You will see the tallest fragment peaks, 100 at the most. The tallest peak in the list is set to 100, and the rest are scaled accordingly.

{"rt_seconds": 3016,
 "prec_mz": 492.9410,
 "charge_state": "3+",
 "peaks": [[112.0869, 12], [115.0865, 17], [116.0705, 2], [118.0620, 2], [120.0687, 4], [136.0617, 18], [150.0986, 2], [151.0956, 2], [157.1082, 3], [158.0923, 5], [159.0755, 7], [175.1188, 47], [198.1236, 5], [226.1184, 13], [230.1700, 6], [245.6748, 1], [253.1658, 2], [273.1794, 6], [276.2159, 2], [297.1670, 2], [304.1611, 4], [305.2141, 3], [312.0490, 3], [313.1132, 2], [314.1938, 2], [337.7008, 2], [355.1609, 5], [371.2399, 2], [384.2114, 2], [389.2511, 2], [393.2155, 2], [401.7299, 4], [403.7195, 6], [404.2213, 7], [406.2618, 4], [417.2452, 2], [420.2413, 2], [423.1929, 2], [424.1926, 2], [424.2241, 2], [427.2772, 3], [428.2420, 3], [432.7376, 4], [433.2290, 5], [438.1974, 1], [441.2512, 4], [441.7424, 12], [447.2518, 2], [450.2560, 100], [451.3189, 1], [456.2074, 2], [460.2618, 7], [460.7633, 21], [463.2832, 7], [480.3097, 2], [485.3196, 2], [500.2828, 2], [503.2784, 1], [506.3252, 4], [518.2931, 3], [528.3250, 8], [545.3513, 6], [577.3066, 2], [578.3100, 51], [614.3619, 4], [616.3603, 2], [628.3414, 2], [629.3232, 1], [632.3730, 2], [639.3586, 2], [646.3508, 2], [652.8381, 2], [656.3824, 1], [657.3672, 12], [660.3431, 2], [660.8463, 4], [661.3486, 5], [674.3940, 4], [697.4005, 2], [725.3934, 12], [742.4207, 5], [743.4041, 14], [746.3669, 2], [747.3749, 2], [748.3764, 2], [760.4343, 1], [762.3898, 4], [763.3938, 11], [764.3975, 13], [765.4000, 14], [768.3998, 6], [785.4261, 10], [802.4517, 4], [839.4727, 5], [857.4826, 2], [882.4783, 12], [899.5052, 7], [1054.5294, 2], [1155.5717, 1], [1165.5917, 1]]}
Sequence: [+304.2071]-TGDPQETLRR (almost certain, 99%)
Modifications: a TMTpro tag on the N-terminus
Molecular formula: C55[13C]7H106N18[15N]2O21
Monoisotopic mass: 1475.8017 Da
Error: -0.4 ppm
Bond coverage: 7 of 9
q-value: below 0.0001
Organism: Homo sapiens
Neutral mass: 1475.801 Da
Residues whose order the peaks leave open: T7-R9
Fragment ions: 112.0869 is immonium R-NH3 | 157.1082 is y1-H2O | 158.0923 is y1-NH3 | 175.1188 is y1 | 198.1236 is int PQ-CO | 226.1184 is int PQ | 273.1794 is y4++ | 305.2141 is tag ion | 314.1938 is y2-NH3 | 337.7008 is y5++ | 355.1609 is int PQE | 371.2399 is int TLR | 393.2155 is y6-NH3++ | 401.7299 is y6++ | 406.2618 is b1 | 427.2772 is y3-NH3 | 441.2512 is y7-H2O++ | 441.7424 is y7-NH3++ | 450.2560 is y7++ | 456.2074 is int PQET | 463.2832 is b2 | 500.2828 is int ETLR | 528.3250 is y4-NH3 | 545.3513 is y4 | 578.3100 is b3 | 656.3824 is y5-H2O | 657.3672 is y5-NH3 | 674.3940 is y5 | 725.3934 is int PQETLR | 802.4517 is y6 | 882.4783 is y7-NH3 | 899.5052 is y7 | 1054.5294 is y9-NH3

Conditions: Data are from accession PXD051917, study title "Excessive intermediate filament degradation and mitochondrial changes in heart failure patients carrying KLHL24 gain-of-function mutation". The origin of the sample is Homo sapiens. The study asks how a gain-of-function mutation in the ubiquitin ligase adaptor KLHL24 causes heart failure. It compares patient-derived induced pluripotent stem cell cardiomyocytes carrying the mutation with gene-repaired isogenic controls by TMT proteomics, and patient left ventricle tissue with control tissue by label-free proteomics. The protease used was trypsin. These are HCD spectra acquired on Orbitrap Exploris 480.